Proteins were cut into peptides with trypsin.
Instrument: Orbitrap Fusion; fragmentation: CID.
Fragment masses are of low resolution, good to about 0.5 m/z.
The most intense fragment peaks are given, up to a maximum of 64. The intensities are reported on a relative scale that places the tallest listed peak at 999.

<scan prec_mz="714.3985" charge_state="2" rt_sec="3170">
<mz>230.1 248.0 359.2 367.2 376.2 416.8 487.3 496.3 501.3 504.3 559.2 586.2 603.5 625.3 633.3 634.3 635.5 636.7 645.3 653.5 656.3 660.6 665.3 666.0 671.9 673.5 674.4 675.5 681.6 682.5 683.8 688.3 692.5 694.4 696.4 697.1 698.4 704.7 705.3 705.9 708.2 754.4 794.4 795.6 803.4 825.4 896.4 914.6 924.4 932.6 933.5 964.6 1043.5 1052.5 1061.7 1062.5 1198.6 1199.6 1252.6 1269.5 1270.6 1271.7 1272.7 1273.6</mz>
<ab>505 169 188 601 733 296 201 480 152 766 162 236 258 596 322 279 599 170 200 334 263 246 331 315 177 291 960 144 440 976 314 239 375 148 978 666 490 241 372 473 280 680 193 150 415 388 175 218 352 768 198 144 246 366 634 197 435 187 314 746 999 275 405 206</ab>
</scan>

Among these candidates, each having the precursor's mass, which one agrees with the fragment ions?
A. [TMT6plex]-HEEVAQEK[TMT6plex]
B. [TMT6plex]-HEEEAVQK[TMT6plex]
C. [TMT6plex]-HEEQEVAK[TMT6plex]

Answer: B
Matched ions (b and y): 11 for A, 14 for B and 9 for C.

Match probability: 99%
Peak identities: {"359.2": "y1-17", "367.2": "b1", "376.2": "y1", "487.3": "y2-17", "496.3": "b2", "504.3": "y2", "603.5": "y3", "625.3": "b3", "674.4": "y4", "675.5": "y4 iso1", "705.3": "p-18^2+", "754.4": "b4", "803.4": "y5", "825.4": "b5", "896.4": "a6", "914.6": "y6-18", "924.4": "b6", "932.6": "y6", "933.5": "y6 iso1", "1043.5": "y7-18", "1052.5": "b7", "1061.7": "y7", "1062.5": "y7 iso1"}